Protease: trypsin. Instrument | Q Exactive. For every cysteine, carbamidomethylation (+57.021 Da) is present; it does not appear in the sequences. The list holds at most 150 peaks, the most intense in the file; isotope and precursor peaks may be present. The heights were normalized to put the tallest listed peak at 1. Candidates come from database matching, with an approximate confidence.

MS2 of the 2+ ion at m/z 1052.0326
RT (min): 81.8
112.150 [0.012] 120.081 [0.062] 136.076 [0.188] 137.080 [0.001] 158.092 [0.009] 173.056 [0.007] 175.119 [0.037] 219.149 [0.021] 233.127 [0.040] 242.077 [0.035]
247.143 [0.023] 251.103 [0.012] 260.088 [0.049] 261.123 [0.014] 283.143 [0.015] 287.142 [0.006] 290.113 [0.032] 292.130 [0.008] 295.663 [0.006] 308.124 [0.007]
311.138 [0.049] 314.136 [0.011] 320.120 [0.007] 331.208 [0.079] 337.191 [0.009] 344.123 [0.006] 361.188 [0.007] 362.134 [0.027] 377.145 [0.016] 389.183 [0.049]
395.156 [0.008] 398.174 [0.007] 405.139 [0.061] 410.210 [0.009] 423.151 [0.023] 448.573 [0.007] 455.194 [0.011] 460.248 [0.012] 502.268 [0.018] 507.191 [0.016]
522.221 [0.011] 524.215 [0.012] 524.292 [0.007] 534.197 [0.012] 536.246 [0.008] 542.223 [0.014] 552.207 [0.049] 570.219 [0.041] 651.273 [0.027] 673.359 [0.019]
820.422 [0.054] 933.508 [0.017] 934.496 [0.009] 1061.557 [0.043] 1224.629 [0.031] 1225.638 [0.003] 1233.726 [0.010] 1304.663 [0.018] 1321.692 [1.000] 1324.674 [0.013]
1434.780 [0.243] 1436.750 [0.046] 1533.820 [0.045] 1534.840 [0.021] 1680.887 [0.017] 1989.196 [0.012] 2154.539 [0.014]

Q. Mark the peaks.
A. 175.119 (y1), 331.208 (y3), 460.248 (y4), 673.359 (y6), 820.422 (y7), 933.508 (y8), 1061.557 (y9), 1224.629 (y10), 1321.692 (y11), 1434.780 (y12), 1533.820 (y13), 1680.887 (y14), 173.056 (b2), 260.088 (b3), 423.151 (b4), 570.219 (b5), 158.092 (y1-NH3), 1304.663 (y11-NH3), 242.077 (b3-H2O), 405.139 (b4-H2O), 552.207 (b5-H2O), 651.273 (b6-H2O), 395.156 (a4), 542.223 (a5), 219.149 (internal-FV-CO), 233.127 (internal-PY-CO), 247.143 (internal-FV), 251.103 (internal-SY), 261.123 (internal-PY), 283.143 (internal-YF-CO), 290.113 (internal-GSY-H2O), 292.130 (internal-YQ), 308.124 (internal-GSY), 311.138 (internal-YF), 120.081 (imm F), 136.076 (imm Y), 137.080 (imm Y M+1), 1225.638 (y10 M+1)

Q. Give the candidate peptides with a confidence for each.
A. DGSYFVLPYQLFNVEGVR
Certainty: confident, 99%
Close rivals: none close

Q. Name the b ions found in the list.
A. b2, b3, b4 and b5.